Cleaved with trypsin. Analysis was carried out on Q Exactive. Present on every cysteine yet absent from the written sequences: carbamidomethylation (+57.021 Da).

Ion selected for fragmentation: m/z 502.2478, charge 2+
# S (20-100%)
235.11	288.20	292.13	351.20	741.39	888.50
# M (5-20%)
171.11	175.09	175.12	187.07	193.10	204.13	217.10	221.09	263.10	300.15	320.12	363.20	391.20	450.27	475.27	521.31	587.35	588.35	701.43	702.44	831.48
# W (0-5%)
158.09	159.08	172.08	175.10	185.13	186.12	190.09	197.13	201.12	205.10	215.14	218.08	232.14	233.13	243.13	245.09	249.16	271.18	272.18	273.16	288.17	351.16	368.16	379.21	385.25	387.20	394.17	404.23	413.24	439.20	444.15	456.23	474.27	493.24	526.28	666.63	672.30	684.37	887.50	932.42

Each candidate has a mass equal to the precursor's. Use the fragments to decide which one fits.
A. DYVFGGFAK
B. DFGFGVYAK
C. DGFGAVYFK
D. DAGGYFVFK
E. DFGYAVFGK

Answer: E
b and y ions that find a matching peak: 1 for A, 4 for B, 2 for C, 1 for D and 8 for E.

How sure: very high
Interpreted peaks: int(AV) 171.11, y2-H2O 186.12, int(GY-CO) 193.10, y2 204.13, int(FG) 205.10, int(GY) 221.09, a2 235.11, b2-H2O 245.09, b2 263.10, a3 292.13, b3 320.12, y3 351.20, int(FGY) 368.16, int(GYAV) 391.20, int(FGYA) 439.20, y4 450.27, p-H2O^2+ 493.24, y5 521.31, y6 684.37, y7 741.39